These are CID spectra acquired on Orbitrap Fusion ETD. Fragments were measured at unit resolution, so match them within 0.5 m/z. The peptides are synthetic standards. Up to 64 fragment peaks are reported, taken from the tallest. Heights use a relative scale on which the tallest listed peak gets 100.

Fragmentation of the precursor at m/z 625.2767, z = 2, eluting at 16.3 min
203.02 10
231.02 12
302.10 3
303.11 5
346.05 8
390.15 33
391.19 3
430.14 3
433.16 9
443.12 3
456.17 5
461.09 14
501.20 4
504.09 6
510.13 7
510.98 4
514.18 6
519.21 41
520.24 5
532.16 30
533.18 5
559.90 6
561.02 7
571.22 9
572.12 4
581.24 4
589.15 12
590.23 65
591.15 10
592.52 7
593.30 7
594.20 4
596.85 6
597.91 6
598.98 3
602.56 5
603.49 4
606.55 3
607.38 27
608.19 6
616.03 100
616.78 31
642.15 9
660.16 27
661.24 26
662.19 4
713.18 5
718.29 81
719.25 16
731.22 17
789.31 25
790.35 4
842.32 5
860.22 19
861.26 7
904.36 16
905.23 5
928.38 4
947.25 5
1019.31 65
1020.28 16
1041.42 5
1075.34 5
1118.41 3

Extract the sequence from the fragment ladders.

Precursor m/z 625.2767 at 2+ works out to 1248.539 Da neutral mass.

y ladder, starting at 19.018 for water plus a proton, read from the C-terminus:
y2 303.11: +284.09 = a mass that would fit F + H, or H + M(+15.99), or K/Q + R
y3 390.15: +87.04 = S
y4 519.21: +129.06 = E
y5 590.23: +71.02 = A
y6 661.24: +71.01 = A
y7 718.29: +57.05 = G
y8 789.31: +71.02 = A
y9 904.36: +115.05 = D
y10 1019.31: +114.95 = D
y11 1118.41: +99.10 = V
End of the y ladder to MH+: 131.14 = M

b series, N-terminal residue first, counted from a proton (1.007):
b2 231.02: +230.01 = a mass that would fit D + D, or E + T, or M + V
b3 346.05: +115.03 = D
b4 461.09: +115.04 = D
b5 532.16: +71.07 = A
b6 589.15: +56.99 = G
b7 660.16: +71.01 = A
b8 731.22: +71.06 = A
b9 860.22: +129.00 = E
b10 947.25: +87.03 = S
b11 1075.34: +128.09 = K/Q
The gap from the last b ion to the whole peptide (MH+, less water) is 156.20, which corresponds to R

It matches MVDDAGAAESQR, which is 1248.540 Da by calculation. These steps cannot tell K from Q.

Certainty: 99%
Fragment matches:
ion	m/z
y2	303.11
y3	390.15
y4	519.21
y5	590.23
y6	661.24
y7	718.29
y8	789.31
y9	904.36
y10	1019.31
y10++	510.13
y11	1118.41
b2	231.02
b3	346.05
b4	461.09
b5	532.16
b6	589.15
b7	660.16
b8	731.22
b9	860.22
b10	947.25
b11	1075.34
b4-H2O	443.12
b5-H2O	514.18
b6-H2O	571.22
b7-H2O	642.15
b8-H2O	713.18
b9-H2O	842.32
a2	203.02
a4	433.16
a5	504.09
precursor-H2O++	616.03
y3 iso1	391.19
y4 iso1	520.24
b5 iso1	533.18
y5 iso1	591.15
y6 iso1	662.19
y7 iso1	719.25
y8 iso1	790.35
b9 iso1	861.26
y9 iso1	905.23
y10 iso1	1020.28